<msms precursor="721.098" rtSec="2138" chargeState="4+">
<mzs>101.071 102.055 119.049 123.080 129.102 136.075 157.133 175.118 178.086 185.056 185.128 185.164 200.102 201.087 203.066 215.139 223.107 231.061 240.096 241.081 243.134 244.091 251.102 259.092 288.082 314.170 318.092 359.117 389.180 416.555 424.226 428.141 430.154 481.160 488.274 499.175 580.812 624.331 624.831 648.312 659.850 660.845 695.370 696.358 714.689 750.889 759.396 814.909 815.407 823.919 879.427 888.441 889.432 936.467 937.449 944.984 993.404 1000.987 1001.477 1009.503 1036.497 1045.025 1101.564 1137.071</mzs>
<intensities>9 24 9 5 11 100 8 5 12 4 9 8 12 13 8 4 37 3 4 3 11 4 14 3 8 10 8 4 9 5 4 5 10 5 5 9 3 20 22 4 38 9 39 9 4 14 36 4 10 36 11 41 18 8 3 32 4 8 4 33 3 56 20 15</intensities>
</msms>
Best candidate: YSN[Deamidated]DGAALAELEEQAASANKPNFRGTR, probability 99%
Modifications: deamidation on N3 | Chemical formula: C121H189N37O45 | Calculated monoisotopic mass: 2880.3638 Da | Intensity explained: 85% | Bond coverage: 17 of 26 | From protein: A-kinase anchor protein 4 (AKAP4, Q5JQC9) | Species: Homo sapiens | Neutral mass: 2880.363 Da | Order taken from the database: Y1-S2, N3-D4, G5-A6, A18-N19, P21-T26
Ions assigned:
101.071  Imm-Q
102.055  Imm-E
136.075  Imm-Y
157.133  internal-AL-CO
175.118  y(1)
185.056  internal-SN[Deamidated]-H2O
185.128  internal-AL
200.102  internal-QA
201.087  internal-AE
203.066  internal-SN[Deamidated]
215.139  internal-EL-CO
223.107  a(2)
231.061  internal-N[Deamidated]D
241.081  internal-EE-H2O
243.134  internal-EL
244.091  internal-DGA
251.102  b(2)
259.092  internal-EE
288.082  internal-N[Deamidated]DG
314.170  internal-LAE
318.092  internal-SN[Deamidated]D
359.117  internal-N[Deamidated]DGA
416.555  y(11)^3+
424.226  y(7)^2+
481.160  b(4)
488.274  y(8)^2+
580.812  y(10)^2+
624.331  y(11)^2+
624.831  y(11)^2+ iso1
659.850  y(12)^2+
695.370  y(13)^2+
750.889  y(14)-NH3^2+
759.396  y(14)^2+
814.909  y(15)-H2O^2+
815.407  y(15)-NH3^2+
823.919  y(15)^2+
879.427  y(16)-H2O^2+
888.441  y(16)^2+
936.467  y(17)-NH3^2+
944.984  y(17)^2+
993.404  b(10)
1000.987  y(18)-NH3^2+
1009.503  y(18)^2+
1036.497  y(19)-NH3^2+
1045.025  y(19)^2+
1101.564  y(20)^2+
1137.071  y(21)^2+

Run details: Source organism: Homo sapiens. The proteins had been digested by trypsin. Fragmentation: HCD.